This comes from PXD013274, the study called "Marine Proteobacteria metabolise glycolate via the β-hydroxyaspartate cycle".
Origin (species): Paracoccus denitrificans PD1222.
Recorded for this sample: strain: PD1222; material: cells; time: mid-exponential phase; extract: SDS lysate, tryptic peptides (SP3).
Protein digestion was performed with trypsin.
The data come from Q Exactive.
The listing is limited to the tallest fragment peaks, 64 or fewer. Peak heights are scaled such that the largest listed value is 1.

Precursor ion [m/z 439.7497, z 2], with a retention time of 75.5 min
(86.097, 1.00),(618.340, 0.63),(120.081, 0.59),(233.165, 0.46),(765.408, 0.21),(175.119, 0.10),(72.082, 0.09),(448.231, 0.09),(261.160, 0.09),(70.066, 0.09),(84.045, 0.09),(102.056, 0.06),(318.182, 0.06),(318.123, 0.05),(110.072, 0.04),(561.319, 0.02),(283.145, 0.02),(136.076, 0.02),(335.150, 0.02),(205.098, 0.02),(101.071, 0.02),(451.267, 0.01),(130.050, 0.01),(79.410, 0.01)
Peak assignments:
mz,ion
175.119,y1
335.150,y2
448.231,y3
561.319,y4
618.340,y5
765.408,y6
261.160,b2
318.182,b3
318.123,y2-17
233.165,a2
205.098,int(FG)
86.097,imm. L/I
120.081,imm. F
First choice: LFGLLC[Carbamidomethyl]R
Probability: 0.99
Other possibilities: n/a
Mass error: +0.5 ppm; Matched intensity: 88%; Bond coverage: 6 of 6; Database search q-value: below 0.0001; Neutral mass: 877.485 Da; Order not shown by the fragments: none